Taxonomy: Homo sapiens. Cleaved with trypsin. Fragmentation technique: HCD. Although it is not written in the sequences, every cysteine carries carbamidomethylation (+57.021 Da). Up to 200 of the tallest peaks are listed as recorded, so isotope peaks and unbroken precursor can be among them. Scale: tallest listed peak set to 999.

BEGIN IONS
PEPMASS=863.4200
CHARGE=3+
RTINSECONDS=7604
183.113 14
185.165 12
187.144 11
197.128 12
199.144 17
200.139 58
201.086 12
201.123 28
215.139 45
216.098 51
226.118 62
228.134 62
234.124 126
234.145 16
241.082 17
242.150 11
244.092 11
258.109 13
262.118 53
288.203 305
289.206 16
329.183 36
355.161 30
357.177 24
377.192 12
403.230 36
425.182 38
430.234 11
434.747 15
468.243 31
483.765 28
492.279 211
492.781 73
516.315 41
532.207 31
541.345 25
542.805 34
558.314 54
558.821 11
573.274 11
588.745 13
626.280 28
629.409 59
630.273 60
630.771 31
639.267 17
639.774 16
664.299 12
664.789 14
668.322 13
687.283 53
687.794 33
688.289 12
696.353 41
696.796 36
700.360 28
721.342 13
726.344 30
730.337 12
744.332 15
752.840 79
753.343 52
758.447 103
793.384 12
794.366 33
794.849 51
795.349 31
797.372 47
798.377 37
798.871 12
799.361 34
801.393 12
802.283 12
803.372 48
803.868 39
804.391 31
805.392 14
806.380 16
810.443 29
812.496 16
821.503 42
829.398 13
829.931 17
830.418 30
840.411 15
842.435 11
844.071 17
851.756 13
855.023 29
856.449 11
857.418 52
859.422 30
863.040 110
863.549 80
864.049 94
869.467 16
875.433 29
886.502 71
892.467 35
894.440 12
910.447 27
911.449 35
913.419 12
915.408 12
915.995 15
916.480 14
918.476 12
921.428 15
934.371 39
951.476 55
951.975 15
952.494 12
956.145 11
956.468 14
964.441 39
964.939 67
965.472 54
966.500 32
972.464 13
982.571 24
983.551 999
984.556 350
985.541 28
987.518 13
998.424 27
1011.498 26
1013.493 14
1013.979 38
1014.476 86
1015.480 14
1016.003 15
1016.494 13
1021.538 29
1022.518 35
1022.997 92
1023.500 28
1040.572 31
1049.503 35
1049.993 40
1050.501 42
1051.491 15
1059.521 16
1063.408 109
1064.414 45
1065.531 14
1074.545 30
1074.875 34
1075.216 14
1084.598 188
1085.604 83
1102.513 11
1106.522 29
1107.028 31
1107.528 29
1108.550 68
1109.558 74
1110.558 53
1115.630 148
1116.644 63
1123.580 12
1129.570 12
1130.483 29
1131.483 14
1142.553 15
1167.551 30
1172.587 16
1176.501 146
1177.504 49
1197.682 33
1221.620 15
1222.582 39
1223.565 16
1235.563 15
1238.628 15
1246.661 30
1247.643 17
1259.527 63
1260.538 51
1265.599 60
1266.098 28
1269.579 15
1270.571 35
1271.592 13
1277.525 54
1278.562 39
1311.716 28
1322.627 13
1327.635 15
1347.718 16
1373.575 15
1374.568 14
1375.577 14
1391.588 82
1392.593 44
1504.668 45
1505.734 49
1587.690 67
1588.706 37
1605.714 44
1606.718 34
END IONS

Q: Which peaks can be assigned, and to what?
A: 288.203 [y2] | 403.230 [y3] | 516.315 [y4] | 758.447 [y6] | 886.502 [y7] | 983.551 [y8] | 492.279 [y8 2+] | 1084.598 [y9] | 542.805 [y9 2+] | 1197.682 [y10] | 1311.716 [y11] | 892.467 [y15 2+] | 262.118 [b2] | 425.182 [b3] | 934.371 [b7] | 1063.408 [b8] | 532.207 [b8 2+] | 1176.501 [b9] | 588.745 [b9 2+] | 1277.525 [b10] | 639.267 [b10 2+] | 1391.588 [b11] | 1504.668 [b12] | 752.840 [b12 2+] | 1605.714 [b13] | 803.372 [b13 2+] | 869.467 [y7-NH3] | 434.747 [y7-H2O 2+] | 483.765 [y8-NH3 2+] | 952.494 [y16-NH3 2+] | 1259.527 [b10-H2O] | 630.273 [b10-H2O 2+] | 1373.575 [b11-H2O] | 687.283 [b11-H2O 2+] | 687.794 [b11-NH3 2+] | 744.332 [b12-NH3 2+] | 1587.690 [b13-H2O] | 794.366 [b13-H2O 2+] | 794.849 [b13-NH3 2+] | 234.124 [a2] | 857.418 [parent-H2O 3+] | 187.144 [int IT-CO] | 197.128 [int IT-H2O] | 200.139 [int NL-CO] | 215.139 [int IT] | 216.098 [int TN] | 226.118 [int PQ] | 228.134 [int NL] | 244.092 [int NE] | 258.109 [int QQ[Deamidated]] | 329.183 [int ITN] | 355.161 [int PQQ[Deamidated]] | 468.243 [int PQQ[Deamidated]L] | 696.353 [int PQQ[Deamidated]LID] | 289.206 [y2 M+1] | 492.781 [y8 2+ M+1] | 630.771 [b10-H2O 2+ M+1] | 639.774 [b10 2+ M+1] | 753.343 [b12 2+ M+1] | 795.349 [b13-NH3 2+ M+1] | 803.868 [b13 2+ M+1] | 984.556 [y8 M+1] | 1064.414 [b8 M+1] | 1085.604 [y9 M+1] | 1177.504 [b9 M+1] | 1260.538 [b10-H2O M+1] | 1374.568 [b11-H2O M+1] | 1375.577 [b11-H2O M+2] | 1392.593 [b11 M+1] | 1588.706 [b13-H2O M+1] | 1606.718 [b13 M+1]

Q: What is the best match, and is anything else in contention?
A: NFYNEHEEITNLTPQQ[Deamidated]LIDLR
Match probability: 0.85
Competing matches: NFYNEHEEITNLTPQ[Deamidated]QLIDLR (confidence 0.05)
The doubt is over which residue is modified.

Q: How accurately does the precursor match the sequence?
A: The theoretical value, m/z 863.4258, yields a relative error of -6.7 ppm.

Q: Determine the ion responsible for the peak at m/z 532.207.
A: m/z 532.207 = b8 2+; the first 8 residues (NFYNEHEE), charge 2+.